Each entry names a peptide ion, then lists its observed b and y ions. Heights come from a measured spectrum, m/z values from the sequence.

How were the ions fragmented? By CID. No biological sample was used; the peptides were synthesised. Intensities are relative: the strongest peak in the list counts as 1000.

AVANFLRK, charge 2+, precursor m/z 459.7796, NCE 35
147.113 ... 20 (y1)
171.113 ... 160 (b2)
242.150 ... 50 (b3)
303.214 ... 60 (y2)
339.208 ... 80 (y5²⁺)
356.193 ... 20 (b4)
374.727 ... 1000 (y6²⁺)
386.727 ... 20 (b7²⁺)
416.298 ... 120 (y3)
424.261 ... 190 (y7²⁺)
503.261 ... 30 (b5)
563.366 ... 160 (y4)
677.409 ... 240 (y5)
748.446 ... 650 (y6)
772.446 ... 120 (b7)

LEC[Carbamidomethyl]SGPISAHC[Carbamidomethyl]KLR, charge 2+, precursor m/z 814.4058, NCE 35
243.134 ... 30 (b2)
288.203 ... 40 (y2)
403.165 ... 80 (b3)
416.298 ... 110 (y3)
436.232 ... 20 (y7²⁺)
490.197 ... 20 (b4)
526.745 ... 20 (b10²⁺)
541.300 ... 90 (y9²⁺)
547.218 ... 20 (b5)
569.811 ... 110 (y10²⁺)
576.329 ... 360 (y4)
606.760 ... 10 (b11²⁺)
613.327 ... 150 (y11²⁺)
644.271 ... 40 (b6)
693.342 ... 1000 (y12²⁺)
713.388 ... 490 (y5)
727.350 ... 20 (b13²⁺)
757.355 ... 170 (b7)
784.425 ... 410 (y6)
844.387 ... 30 (b8)
871.457 ... 850 (y7)
915.424 ... 30 (b9)
984.541 ... 40 (y8)
1052.483 ... 170 (b10)
1081.594 ... 490 (y9)
1138.615 ... 340 (y10)
1212.514 ... 60 (b11)
1225.647 ... 210 (y11)
1340.609 ... 60 (b12)
1385.678 ... 50 (y12)
1453.693 ... 70 (b13)

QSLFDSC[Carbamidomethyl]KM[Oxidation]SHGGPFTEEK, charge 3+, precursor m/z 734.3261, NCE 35
276.155 ... 200 (y2)
329.182 ... 29 (b3)
501.238 ... 86 (y9²⁺)
506.246 ... 57 (y4)
544.754 ... 29 (y10²⁺)
591.277 ... 57 (b5)
618.272 ... 114 (y11²⁺)
669.284 ... 86 (b11²⁺)
678.309 ... 57 (b6)
682.319 ... 114 (y12²⁺)
697.795 ... 229 (b12²⁺)
726.306 ... 286 (b13²⁺)
750.367 ... 86 (y6)
762.334 ... 86 (y13²⁺)
774.832 ... 29 (b14²⁺)
805.851 ... 1000 (y14²⁺)
807.388 ... 200 (y7)
863.364 ... 457 (y15²⁺)
864.410 ... 486 (y8)
936.898 ... 514 (y16²⁺)
963.411 ... 171 (b17²⁺)
993.440 ... 286 (y17²⁺)
1001.469 ... 57 (y9)
1027.933 ... 57 (b18²⁺)
1036.956 ... 29 (y18²⁺)
1088.501 ... 29 (y10)

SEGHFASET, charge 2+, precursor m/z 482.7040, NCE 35
217.082 ... 160 (b2)
249.108 ... 50 (y2)
315.138 ... 10 (b6²⁺)
336.140 ... 100 (y3)
358.654 ... 10 (b7²⁺)
407.177 ... 30 (y4)
411.162 ... 60 (b4)
423.175 ... 770 (b8²⁺)
439.188 ... 30 (y8²⁺)
554.246 ... 50 (y5)
558.231 ... 50 (b5)
629.268 ... 340 (b6)
716.300 ... 200 (b7)
748.326 ... 220 (y7)
845.342 ... 1000 (b8)

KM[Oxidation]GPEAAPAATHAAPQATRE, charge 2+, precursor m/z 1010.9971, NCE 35
701.329 ... 619 (b7)
772.395 ... 238 (y7)
773.378 ... 95 (b16²⁺)
843.432 ... 143 (y8)
844.921 ... 95 (y17²⁺)
873.432 ... 428 (y18²⁺)
937.471 ... 143 (b19²⁺)
946.950 ... 524 (y19²⁺)
980.491 ... 286 (y9)
1081.538 ... 143 (y10)
1152.576 ... 95 (y11)
1249.599 ... 95 (b13)
1320.666 ... 1000 (y13)
1391.703 ... 190 (y14)
1462.740 ... 143 (y15)

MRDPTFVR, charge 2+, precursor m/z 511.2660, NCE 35
175.119 ... 90 (y1)
274.187 ... 10 (y2)
288.149 ... 80 (b2)
301.142 ... 20 (b5²⁺)
403.176 ... 780 (b3)
421.256 ... 20 (y3)
424.210 ... 10 (b7²⁺)
445.746 ... 260 (y7²⁺)
500.229 ... 10 (b4)
601.276 ... 50 (b5)
619.356 ... 1000 (y5)
734.383 ... 120 (y6)
748.345 ... 90 (b6)
847.413 ... 150 (b7)

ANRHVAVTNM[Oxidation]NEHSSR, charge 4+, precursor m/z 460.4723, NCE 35
217.122 ... 20 (b6³⁺)
240.127 ... 78 (b4²⁺)
243.625 ... 59 (y4²⁺)
262.151 ... 39 (y2)
289.662 ... 451 (b5²⁺)
325.180 ... 784 (b6²⁺)
342.188 ... 59 (b3)
349.183 ... 98 (y3)
364.489 ... 78 (y9³⁺)
365.167 ... 39 (y6²⁺)
370.854 ... 20 (b10³⁺)
374.714 ... 314 (b7²⁺)
397.512 ... 78 (y10³⁺)
408.868 ... 20 (b11³⁺)
421.191 ... 59 (y11³⁺)
425.238 ... 59 (b8²⁺)
438.685 ... 98 (y7²⁺)
451.882 ... 314 (b12³⁺)
454.214 ... 118 (y12³⁺)
479.247 ... 569 (b4)
482.260 ... 59 (b9²⁺)
486.242 ... 196 (y4)
495.707 ... 137 (y8²⁺)
497.569 ... 98 (b13³⁺)
499.900 ... 39 (y13³⁺)
546.230 ... 451 (y9²⁺)
551.934 ... 78 (y14³⁺)
555.777 ... 98 (b10²⁺)
578.316 ... 137 (b5)
589.948 ... 78 (y15³⁺)
595.765 ... 1000 (y10²⁺)
612.799 ... 78 (b11²⁺)
615.284 ... 39 (y5)
631.283 ... 980 (y11²⁺)
649.353 ... 59 (b6)
677.320 ... 39 (b12²⁺)
680.817 ... 98 (y12²⁺)
729.327 ... 39 (y6)
748.421 ... 20 (b7)

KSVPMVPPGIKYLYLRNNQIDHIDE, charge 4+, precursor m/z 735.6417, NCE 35
315.203 ... 80 (b3)
513.230 ... 120 (y4)
543.296 ... 40 (b5)
627.297 ... 40 (y10²⁺)
628.257 ... 80 (y5)
642.364 ... 800 (b6)
645.330 ... 80 (y15³⁺)
649.370 ... 80 (b12²⁺)
653.041 ... 40 (b17³⁺)
691.056 ... 40 (b18³⁺)
702.032 ... 40 (y17³⁺)
705.913 ... 80 (b13²⁺)
765.371 ... 80 (y12²⁺)
766.734 ... 880 (y19³⁺)
799.757 ... 120 (y20³⁺)
809.779 ... 280 (b21³⁺)
821.913 ... 120 (y13²⁺)
836.470 ... 40 (b8)
843.986 ... 80 (b15²⁺)
855.465 ... 640 (b22³⁺)
893.491 ... 400 (b9)
903.444 ... 440 (y14²⁺)
908.811 ... 160 (y23³⁺)
931.502 ... 80 (b24³⁺)
937.821 ... 240 (y24³⁺)
967.492 ... 120 (y15²⁺)
1006.575 ... 120 (b10)
1052.545 ... 80 (y17²⁺)
1101.071 ... 240 (y18²⁺)
1149.598 ... 1000 (y19²⁺)
1199.132 ... 120 (y20²⁺)
1214.164 ... 80 (b21²⁺)
1264.652 ... 40 (y21²⁺)
1313.178 ... 80 (y22²⁺)

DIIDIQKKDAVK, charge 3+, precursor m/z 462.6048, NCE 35
229.118 ... 50 (b2)
465.293 ... 10 (y8²⁺)
522.806 ... 80 (y9²⁺)
570.313 ... 40 (b5)
570.817 ... 40 (b10²⁺)
579.348 ... 1000 (y10²⁺)
620.351 ... 10 (b11²⁺)

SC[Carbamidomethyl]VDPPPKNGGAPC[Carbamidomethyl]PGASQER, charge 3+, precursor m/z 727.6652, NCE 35
248.070 ... 30 (b2)
260.130 ... 20 (y4²⁺)
347.138 ... 20 (b3)
372.685 ... 30 (y7²⁺)
432.220 ... 20 (y3)
462.165 ... 200 (b4)
501.227 ... 320 (y9²⁺)
519.252 ... 20 (y4)
536.746 ... 20 (y10²⁺)
555.256 ... 30 (b11²⁺)
559.218 ... 10 (b5)
565.256 ... 10 (y11²⁺)
590.774 ... 100 (b12²⁺)
639.301 ... 20 (b13²⁺)
647.311 ... 20 (y6)
650.789 ... 30 (y13²⁺)
656.271 ... 30 (b6)
714.836 ... 60 (y14²⁺)
719.316 ... 310 (b14²⁺)
744.363 ... 180 (y7)
763.362 ... 10 (y15²⁺)
796.353 ... 10 (b16²⁺)
811.889 ... 30 (y16²⁺)
831.872 ... 10 (b17²⁺)
860.415 ... 1000 (y17²⁺)
904.394 ... 50 (y8)
917.929 ... 130 (y18²⁺)
967.463 ... 60 (y19²⁺)
995.461 ... 10 (b9)
1001.447 ... 250 (y9)
1072.484 ... 10 (y10)
1109.504 ... 10 (b11)
1129.505 ... 10 (y11)
1180.542 ... 160 (b12)
1186.527 ... 40 (y12)

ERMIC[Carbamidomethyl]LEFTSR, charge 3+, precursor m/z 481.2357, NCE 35
175.119 ... 40 (y1)
209.099 ... 40 (b3²⁺)
255.637 ... 110 (y4²⁺)
262.151 ... 120 (y2)
265.641 ... 20 (b4²⁺)
286.151 ... 20 (b2)
320.158 ... 50 (y5²⁺)
345.657 ... 200 (b5²⁺)
363.199 ... 320 (y3)
376.701 ... 130 (y6²⁺)
402.199 ... 340 (b6²⁺)
417.191 ... 20 (b3)
456.716 ... 120 (y7²⁺)
466.720 ... 810 (b7²⁺)
510.267 ... 1000 (y4)
513.258 ... 30 (y8²⁺)
530.276 ... 90 (b4)
540.254 ... 310 (b8²⁺)
578.778 ... 20 (y9²⁺)
590.778 ... 80 (b9²⁺)
634.294 ... 30 (b10²⁺)
639.310 ... 400 (y5)
656.829 ... 20 (y10²⁺)
690.306 ... 130 (b5)
752.394 ... 130 (y6)
803.390 ... 100 (b6)
932.433 ... 60 (b7)

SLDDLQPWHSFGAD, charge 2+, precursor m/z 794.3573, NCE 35
262.103 ... 10 (y3)
316.150 ... 20 (b3)
431.177 ... 40 (b4)
496.204 ... 20 (y5)
544.261 ... 110 (b5)
579.272 ... 10 (y10²⁺)
633.263 ... 80 (y6)
636.786 ... 30 (y11²⁺)
663.809 ... 40 (b11²⁺)
672.320 ... 300 (b6)
692.320 ... 70 (b12²⁺)
694.299 ... 40 (y12²⁺)
727.839 ... 270 (b13²⁺)
750.841 ... 60 (y13²⁺)
769.373 ... 40 (b7)
819.342 ... 20 (y7)
916.395 ... 1000 (y8)
955.452 ... 50 (b8)
1044.453 ... 100 (y9)
1092.511 ... 40 (b9)
1157.537 ... 30 (y10)
1179.543 ... 20 (b10)
1272.564 ... 20 (y11)
1326.611 ... 110 (b11)
1383.633 ... 20 (b12)
1387.591 ... 20 (y12)

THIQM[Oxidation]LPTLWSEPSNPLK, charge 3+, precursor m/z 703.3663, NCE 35
260.197 ... 10 (y2)
279.666 ... 20 (y5²⁺)
314.150 ... 10 (b5²⁺)
328.192 ... 40 (y6²⁺)
357.250 ... 80 (y3)
370.692 ... 10 (b6²⁺)
419.218 ... 20 (b7²⁺)
436.230 ... 10 (y8²⁺)
469.742 ... 20 (b8²⁺)
471.293 ... 30 (y4)
480.257 ... 30 (b4)
526.284 ... 100 (b9²⁺)
529.269 ... 170 (y9²⁺)
558.325 ... 40 (y5)
585.811 ... 40 (y10²⁺)
619.324 ... 530 (b10²⁺)
627.292 ... 100 (b5)
636.335 ... 50 (y11²⁺)
655.377 ... 1000 (y6)
662.840 ... 210 (b11²⁺)
684.862 ... 470 (y12²⁺)
727.361 ... 590 (b12²⁺)
740.376 ... 160 (b6)
741.404 ... 70 (y13²⁺)
775.887 ... 20 (b13²⁺)
784.420 ... 190 (y7)
814.921 ... 40 (y14²⁺)
819.403 ... 50 (b14²⁺)
837.429 ... 40 (b7)
871.452 ... 360 (y8)
876.425 ... 240 (b15²⁺)
878.951 ... 30 (y15²⁺)
924.951 ... 70 (b16²⁺)
935.493 ... 20 (y16²⁺)
938.476 ... 80 (b8)
981.493 ... 200 (b17²⁺)
1004.022 ... 20 (y17²⁺)
1051.560 ... 160 (b9)
1057.531 ... 160 (y9)
1170.615 ... 40 (y10)
1237.640 ... 30 (b10)
1453.714 ... 10 (b12)